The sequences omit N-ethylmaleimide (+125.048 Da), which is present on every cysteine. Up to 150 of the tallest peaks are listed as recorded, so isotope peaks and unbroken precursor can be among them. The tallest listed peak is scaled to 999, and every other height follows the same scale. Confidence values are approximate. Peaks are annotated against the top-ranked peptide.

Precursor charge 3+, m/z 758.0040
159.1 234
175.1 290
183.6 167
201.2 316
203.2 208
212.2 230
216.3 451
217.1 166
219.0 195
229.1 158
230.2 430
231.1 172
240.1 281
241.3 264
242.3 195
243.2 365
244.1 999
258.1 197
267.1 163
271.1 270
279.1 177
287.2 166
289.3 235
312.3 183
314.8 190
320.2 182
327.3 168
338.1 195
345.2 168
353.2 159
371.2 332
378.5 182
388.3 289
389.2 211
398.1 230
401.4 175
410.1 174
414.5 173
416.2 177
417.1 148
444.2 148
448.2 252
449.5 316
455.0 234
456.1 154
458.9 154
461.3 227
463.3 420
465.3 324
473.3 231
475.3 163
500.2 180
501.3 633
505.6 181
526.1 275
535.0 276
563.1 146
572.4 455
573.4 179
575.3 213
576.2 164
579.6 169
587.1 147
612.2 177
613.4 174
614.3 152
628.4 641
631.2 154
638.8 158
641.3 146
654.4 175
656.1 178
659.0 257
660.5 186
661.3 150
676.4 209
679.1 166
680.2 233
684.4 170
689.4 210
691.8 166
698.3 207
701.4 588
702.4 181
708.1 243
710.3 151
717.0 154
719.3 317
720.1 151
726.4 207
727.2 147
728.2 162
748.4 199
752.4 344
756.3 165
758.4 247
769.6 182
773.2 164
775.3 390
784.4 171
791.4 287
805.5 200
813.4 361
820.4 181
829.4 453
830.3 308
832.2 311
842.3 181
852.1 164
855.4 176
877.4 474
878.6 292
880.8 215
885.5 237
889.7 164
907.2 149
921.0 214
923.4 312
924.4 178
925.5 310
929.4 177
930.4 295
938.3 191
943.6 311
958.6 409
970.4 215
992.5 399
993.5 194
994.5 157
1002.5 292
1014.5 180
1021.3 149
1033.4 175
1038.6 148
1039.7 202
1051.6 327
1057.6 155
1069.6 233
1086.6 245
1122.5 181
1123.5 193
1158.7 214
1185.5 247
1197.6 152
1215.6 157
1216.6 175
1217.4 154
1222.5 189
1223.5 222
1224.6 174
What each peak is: 159.1 is Imm-W, 216.3 is a2, 244.1 is b2, 267.1 is y2, 338.1 is y3, 345.2 is b3, 473.3 is b4, 563.1 is y5, 698.3 is b11^2, 719.3 is y6, 720.1 is y6 M+1, 752.4 is parent-H2O^3, 820.4 is y7, 855.4 is b14^2, 877.4 is y8, 878.6 is y8 M+1, 992.5 is y9, 993.5 is y9 M+1, 1222.5 is y11
Proposed peptides:
1. GWTQWYDLTEDGTRPQAM[Oxidation]T (0.99)
Modified residues: oxidation on M18
Chemical formula: C99H142N26O34S
Calculated monoisotopic mass: 2270.9902 Da
Share of listed intensity explained: 16%
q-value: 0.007
Measured neutral mass: 2270.990 Da
Order taken from the database: G1-W2, W5-L8, T9-E10, P15-Q16, M18-T19

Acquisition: The study covers Homo sapiens and Mus musculus. The sample: extract: in-gel tryptic digest. Proteins were digested with trypsin. The instrument was Orbitrap Fusion Lumos, and the fragmentation method was HCD. Fragments were measured at unit resolution, so match them within 0.5 m/z.